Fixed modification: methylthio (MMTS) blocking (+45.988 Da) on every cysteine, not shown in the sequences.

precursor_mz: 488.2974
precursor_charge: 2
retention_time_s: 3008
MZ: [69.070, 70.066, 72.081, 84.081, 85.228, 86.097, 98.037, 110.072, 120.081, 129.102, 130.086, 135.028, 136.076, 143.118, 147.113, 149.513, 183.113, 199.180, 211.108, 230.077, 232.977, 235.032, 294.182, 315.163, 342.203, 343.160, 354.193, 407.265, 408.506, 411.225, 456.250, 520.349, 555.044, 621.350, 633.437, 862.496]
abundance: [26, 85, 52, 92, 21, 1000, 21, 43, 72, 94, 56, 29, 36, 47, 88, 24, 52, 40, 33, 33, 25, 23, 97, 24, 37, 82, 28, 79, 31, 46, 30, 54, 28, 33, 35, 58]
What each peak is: 147.113 y1 +K, 294.182 y2 +F, 407.265 y3 +L, 862.496 y7, 342.203 b3 +LEV, 129.102 y1-18, 130.086 y1-17, 72.081 immonium V, 84.081 immonium K-17, 86.097 immonium L/I, 120.081 immonium F
Candidates:
  LEVVQLFK: 98%
Calculated monoisotopic mass: 974.5801 Da
Error: +0.2 ppm
Bond coverage: 5 of 7
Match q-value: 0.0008
Observed mass: 974.580 Da
Stretches of unproven order: E2-V3, V4-Q5

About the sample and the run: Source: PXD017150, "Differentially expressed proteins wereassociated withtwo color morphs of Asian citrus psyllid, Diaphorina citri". Sample organism: Diaphorina citri. The proteins underwent trypsin digestion. Which instrument? Q Exactive.